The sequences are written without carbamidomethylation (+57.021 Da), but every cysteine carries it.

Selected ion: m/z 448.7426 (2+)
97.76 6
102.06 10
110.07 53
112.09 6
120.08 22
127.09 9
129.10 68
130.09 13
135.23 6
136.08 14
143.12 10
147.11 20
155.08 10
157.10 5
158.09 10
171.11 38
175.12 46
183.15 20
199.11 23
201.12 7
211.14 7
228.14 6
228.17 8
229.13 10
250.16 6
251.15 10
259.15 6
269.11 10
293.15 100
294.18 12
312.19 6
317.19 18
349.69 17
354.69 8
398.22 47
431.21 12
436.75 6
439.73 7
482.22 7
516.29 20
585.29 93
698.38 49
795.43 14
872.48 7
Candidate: TPLHMAAR (prob. 98%)
Mods: none
Molecular formula: C38H65N13O10S
Calculated monoisotopic mass: 895.4698 Da
Mass error: +0.9 ppm
Bond coverage: 5 of 7
Neutral mass: 895.471 Da
Termini: one end was not made by the enzyme
Residues whose order the peaks leave open: H4-M5
Interpreted peaks: 110.07 is imm(H), 112.09 is imm(R-NH3), 158.09 is y1-NH3, 171.11 is a2, 175.12 is y1, 183.15 is int PL-CO, 199.11 is b2, 211.14 is int PL, 229.13 is y2-NH3, 251.15 is int LH, 269.11 is int HM, 293.15 is y5++, 294.18 is b3-H2O, 312.19 is b3, 317.19 is y3, 349.69 is y6++, 398.22 is y7++, 431.21 is y4-NH3, 439.73 is precursor-H2O++, 585.29 is y5, 698.38 is y6, 795.43 is y7

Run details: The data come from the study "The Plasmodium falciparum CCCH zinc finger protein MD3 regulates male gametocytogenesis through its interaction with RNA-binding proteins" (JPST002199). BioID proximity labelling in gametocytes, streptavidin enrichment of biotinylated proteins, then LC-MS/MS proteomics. Peptides were generated by digestion with trypsin. The fragmentation method was HCD.